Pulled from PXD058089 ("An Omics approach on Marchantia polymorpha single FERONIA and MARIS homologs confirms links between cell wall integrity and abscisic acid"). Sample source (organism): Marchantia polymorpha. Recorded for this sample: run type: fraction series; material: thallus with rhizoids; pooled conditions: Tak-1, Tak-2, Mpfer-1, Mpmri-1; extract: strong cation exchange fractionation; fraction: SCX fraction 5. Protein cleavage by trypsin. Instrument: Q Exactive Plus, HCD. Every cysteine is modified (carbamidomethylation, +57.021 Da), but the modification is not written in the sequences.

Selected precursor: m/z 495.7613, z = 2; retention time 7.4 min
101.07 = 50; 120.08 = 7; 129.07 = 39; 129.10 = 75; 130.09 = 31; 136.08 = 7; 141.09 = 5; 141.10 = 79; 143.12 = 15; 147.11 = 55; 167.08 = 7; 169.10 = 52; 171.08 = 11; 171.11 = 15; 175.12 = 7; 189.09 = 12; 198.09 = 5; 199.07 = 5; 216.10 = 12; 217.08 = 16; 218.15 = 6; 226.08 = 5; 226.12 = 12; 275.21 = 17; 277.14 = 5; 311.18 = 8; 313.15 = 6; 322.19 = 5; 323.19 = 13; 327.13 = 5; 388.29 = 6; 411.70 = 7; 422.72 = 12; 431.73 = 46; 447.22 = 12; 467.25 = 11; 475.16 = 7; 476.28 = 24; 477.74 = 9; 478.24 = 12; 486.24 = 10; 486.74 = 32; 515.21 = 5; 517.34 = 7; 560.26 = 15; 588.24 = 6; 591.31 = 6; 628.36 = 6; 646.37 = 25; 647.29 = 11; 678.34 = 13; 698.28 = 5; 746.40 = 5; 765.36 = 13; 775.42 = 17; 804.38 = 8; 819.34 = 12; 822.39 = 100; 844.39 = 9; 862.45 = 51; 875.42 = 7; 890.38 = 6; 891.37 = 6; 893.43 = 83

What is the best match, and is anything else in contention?
GASEEELKK (prob. 99%)

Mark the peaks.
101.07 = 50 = a2; 120.08 = 7 = unassigned; 129.07 = 39 = b2; 129.10 = 75 = y1-H2O; 130.09 = 31 = y1-NH3; 136.08 = 7 = unassigned; 141.09 = 5 = unassigned; 141.10 = 79 = unassigned; 143.12 = 15 = unassigned; 147.11 = 55 = y1; 167.08 = 7 = unassigned; 169.10 = 52 = unassigned; 171.08 = 11 = unassigned; 171.11 = 15 = unassigned; 175.12 = 7 = unassigned; 189.09 = 12 = unassigned; 198.09 = 5 = b3-H2O; 199.07 = 5 = unassigned; 216.10 = 12 = b3; 217.08 = 16 = unassigned; 218.15 = 6 = unassigned; 226.08 = 5 = unassigned; 226.12 = 12 = unassigned; 275.21 = 17 = y2; 277.14 = 5 = unassigned; 311.18 = 8 = unassigned; 313.15 = 6 = unassigned; 322.19 = 5 = unassigned; 323.19 = 13 = unassigned; 327.13 = 5 = b4-H2O; 388.29 = 6 = y3; 411.70 = 7 = unassigned; 422.72 = 12 = y7-H2O^2+; 431.73 = 46 = y7^2+; 447.22 = 12 = unassigned; 467.25 = 11 = y8^2+; 475.16 = 7 = SEEE internal; 476.28 = 24 = unassigned; 477.74 = 9 = unassigned; 478.24 = 12 = unassigned; 486.24 = 10 = unassigned; 486.74 = 32 = unassigned; 515.21 = 5 = unassigned; 517.34 = 7 = y4; 560.26 = 15 = unassigned; 588.24 = 6 = unassigned; 591.31 = 6 = unassigned; 628.36 = 6 = y5-H2O; 646.37 = 25 = y5; 647.29 = 11 = unassigned; 678.34 = 13 = unassigned; 698.28 = 5 = unassigned; 746.40 = 5 = unassigned; 765.36 = 13 = unassigned; 775.42 = 17 = y6; 804.38 = 8 = unassigned; 819.34 = 12 = unassigned; 822.39 = 100 = unassigned; 844.39 = 9 = unassigned; 862.45 = 51 = y7; 875.42 = 7 = unassigned; 890.38 = 6 = unassigned; 891.37 = 6 = unassigned; 893.43 = 83 = unassigned

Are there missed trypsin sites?
The missed-cleavage count is 1, with no cut after K8.

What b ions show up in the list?
b2 and b3.

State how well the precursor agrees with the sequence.
The expected m/z is 495.7587, making the error +5.2 ppm.